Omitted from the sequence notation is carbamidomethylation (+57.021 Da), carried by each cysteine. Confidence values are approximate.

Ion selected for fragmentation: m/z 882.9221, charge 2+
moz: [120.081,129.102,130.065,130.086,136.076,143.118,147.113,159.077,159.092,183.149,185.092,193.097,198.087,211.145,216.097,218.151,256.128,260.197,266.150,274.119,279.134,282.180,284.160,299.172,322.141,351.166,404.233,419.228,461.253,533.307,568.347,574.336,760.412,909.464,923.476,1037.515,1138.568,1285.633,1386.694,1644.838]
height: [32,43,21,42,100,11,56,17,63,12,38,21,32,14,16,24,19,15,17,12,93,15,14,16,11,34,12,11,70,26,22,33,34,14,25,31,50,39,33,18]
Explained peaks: y1 at 147.113 | y2 at 218.151 | y3 at 404.233 | y4 at 461.253 | y5 at 574.336 | y6 at 760.412 | y7 at 923.476 | y8 at 1037.515 | y9 at 1138.568 | y10 at 1285.633 | y11 at 1386.694 | b2 at 159.077 | b3 at 216.097 | y1-H2O at 129.102 | y1-NH3 at 130.086 | b3-H2O at 198.087 | internal GYT at 322.141 | F immonium at 120.081 | Y immonium at 136.076 | W immonium at 159.092
Assignment: ASGYTFTNYWIGWAK
Est. probability: 99%
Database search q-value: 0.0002
Protein: Immunoglobulin heavy variable V1-63 (Ighv1-63, A0A075B5X2)
Protein's organism: Mus musculus
Neutral mass: 1763.830 Da
Residues whose order the peaks leave open: A1-S2

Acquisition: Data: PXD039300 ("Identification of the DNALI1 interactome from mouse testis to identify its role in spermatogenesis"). Origin (species): Mus musculus. Recorded for this sample: material: testis; genotype: wild type; treatment: anti-DNALI1 immunoprecipitation; extract: anti-DNALI1 immunoprecipitate; method: Orbitrap Fusion HCD DDA. Cleaved with trypsin. Peaks come from MaxQuant's processed lists, in which most multiply charged fragments are given as 1+.